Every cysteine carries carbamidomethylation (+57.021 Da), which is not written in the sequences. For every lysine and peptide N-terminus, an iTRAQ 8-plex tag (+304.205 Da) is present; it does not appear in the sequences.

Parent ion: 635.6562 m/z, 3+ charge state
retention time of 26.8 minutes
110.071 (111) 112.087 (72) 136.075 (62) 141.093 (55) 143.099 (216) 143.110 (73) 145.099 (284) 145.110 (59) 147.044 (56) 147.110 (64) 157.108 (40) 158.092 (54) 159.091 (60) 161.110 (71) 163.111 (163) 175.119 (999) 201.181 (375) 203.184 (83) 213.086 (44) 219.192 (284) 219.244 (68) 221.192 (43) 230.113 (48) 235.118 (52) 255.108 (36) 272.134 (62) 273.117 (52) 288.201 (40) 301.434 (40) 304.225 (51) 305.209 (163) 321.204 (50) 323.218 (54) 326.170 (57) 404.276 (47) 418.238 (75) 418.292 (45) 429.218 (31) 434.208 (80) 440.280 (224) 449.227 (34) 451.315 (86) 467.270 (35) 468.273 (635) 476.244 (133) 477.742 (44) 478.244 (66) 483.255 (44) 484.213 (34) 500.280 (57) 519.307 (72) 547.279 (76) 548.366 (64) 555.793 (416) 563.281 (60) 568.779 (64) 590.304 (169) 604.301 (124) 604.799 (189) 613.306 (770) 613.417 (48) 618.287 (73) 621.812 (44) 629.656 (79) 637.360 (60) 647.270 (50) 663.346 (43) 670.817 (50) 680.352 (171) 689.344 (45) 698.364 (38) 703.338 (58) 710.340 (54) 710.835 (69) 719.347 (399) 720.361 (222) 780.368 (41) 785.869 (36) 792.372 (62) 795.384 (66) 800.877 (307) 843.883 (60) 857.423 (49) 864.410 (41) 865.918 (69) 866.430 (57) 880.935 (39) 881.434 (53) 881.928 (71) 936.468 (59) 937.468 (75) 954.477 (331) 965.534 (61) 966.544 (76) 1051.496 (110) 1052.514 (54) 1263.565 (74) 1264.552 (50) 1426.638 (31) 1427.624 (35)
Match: YPDN[Deamidated]RPHGYPLDR
Confidence: 99%
Chemical formula: C78[13C]7H125N24[15N]O25; Theoretical neutral mass: 1903.9484 Da; Error: -0.8 ppm; Explained intensity: 57%; Cleavages seen: 10 of 12; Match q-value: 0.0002; Precursor neutral mass: 1903.947 Da; Order not fixed by the main ion series: P10-D12
Fragment ions: y1 (175.119) | y4 (500.280) | y5 (663.346) | y6 (720.361) | y7 (857.423) | y7++ (429.218) | y8 (954.477) | y8++ (477.742) | y9++ (555.793) | y10++ (613.306) | y11++ (670.817) | y12++ (719.347) | b1 (468.273) | b3 (680.352) | b4 (795.384) | b5++ (476.244) | b8++ (621.812) | b9++ (703.338) | b12++ (865.918) | y1-H2O (157.108) | y1-NH3 (158.092) | y2-H2O (272.134) | y2-NH3 (273.117) | y4-NH3 (483.255) | y8-H2O (936.468) | y9-NH3++ (547.279) | y10-H2O++ (604.301) | y10-NH3++ (604.799) | y12-H2O++ (710.340) | y12-NH3++ (710.835) | a1 (440.280) | precursor-H2O+++ (629.656) | int. PD (213.086) | int. PH (235.118) | int. PLD (326.170) | int. PDN[Deamidated]R (484.213) | Imm-H (110.071) | Imm-R-NH3 (112.087) | Imm-Y (136.075) | cleaved tag (305.209)

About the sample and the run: The sample material stems from Penaeus vannamei. Recorded for this sample: material: hepatopancreas; treatment: white spot syndrome virus infection; time: 12 h post infection. The digesting enzyme was trypsin. Tandem mass spectra were obtained on Q Exactive HF.